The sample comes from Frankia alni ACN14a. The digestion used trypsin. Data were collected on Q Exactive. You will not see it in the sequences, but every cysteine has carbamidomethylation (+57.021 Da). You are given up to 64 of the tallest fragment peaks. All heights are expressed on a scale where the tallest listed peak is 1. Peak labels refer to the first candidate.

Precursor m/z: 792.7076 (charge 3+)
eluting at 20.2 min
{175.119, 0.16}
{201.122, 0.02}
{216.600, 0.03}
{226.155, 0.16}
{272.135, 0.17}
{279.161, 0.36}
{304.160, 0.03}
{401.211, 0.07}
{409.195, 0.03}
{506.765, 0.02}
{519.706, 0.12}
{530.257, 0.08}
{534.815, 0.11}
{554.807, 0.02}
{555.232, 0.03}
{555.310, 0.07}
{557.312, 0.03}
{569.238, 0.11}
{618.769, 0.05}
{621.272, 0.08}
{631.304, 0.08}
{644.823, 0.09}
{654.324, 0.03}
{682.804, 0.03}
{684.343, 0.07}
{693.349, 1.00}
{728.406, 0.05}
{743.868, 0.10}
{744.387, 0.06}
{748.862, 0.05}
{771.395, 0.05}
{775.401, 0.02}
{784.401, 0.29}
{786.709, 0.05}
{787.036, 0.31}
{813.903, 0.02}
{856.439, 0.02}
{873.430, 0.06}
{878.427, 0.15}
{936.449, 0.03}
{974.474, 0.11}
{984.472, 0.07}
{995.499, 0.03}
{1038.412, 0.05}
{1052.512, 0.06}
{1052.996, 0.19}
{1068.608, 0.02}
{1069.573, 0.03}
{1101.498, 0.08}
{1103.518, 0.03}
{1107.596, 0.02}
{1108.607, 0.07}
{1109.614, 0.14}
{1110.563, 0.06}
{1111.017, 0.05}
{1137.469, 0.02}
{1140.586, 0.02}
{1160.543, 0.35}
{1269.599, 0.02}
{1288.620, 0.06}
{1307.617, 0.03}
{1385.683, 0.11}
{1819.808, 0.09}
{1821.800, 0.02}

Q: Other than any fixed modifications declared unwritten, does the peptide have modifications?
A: Modifications to report: none.

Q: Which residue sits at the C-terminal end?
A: It is arginine (R).

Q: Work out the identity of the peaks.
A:
m/z 175.12: y1
m/z 272.14: b2
m/z 279.16: y4^2+
m/z 304.16: y2
m/z 401.21: y3
m/z 409.20: b3
m/z 506.77: y9^2+
m/z 519.71: b9^2+
m/z 557.31: y4
m/z 569.24: b10^2+
m/z 618.77: b11^2+
m/z 621.27: b5
m/z 654.32: y5-18
m/z 682.80: b13^2+
m/z 786.71: parent-18^3+
m/z 787.04: parent-17^3+
m/z 813.90: y16^2+
m/z 878.43: y17^2+
m/z 984.47: y19^2+
m/z 995.50: y9-17
m/z 1038.41: b9
m/z 1052.51: y10-17
m/z 1053.00: y20^2+
m/z 1101.50: b21^2+
m/z 1137.47: b10
m/z 1140.59: y11
m/z 1819.81: b18

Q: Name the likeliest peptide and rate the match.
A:
* RDHPDEACGVVAGPVGSDRPER [0.99]

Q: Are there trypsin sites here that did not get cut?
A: Cleavage did not occur after R1; the total is 1.

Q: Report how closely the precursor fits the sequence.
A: A theoretical m/z of 792.7085 puts the error at -1.1 ppm.

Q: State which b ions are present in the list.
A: b2, b3, b5, b9, b10, b11, b13, b18 and b21.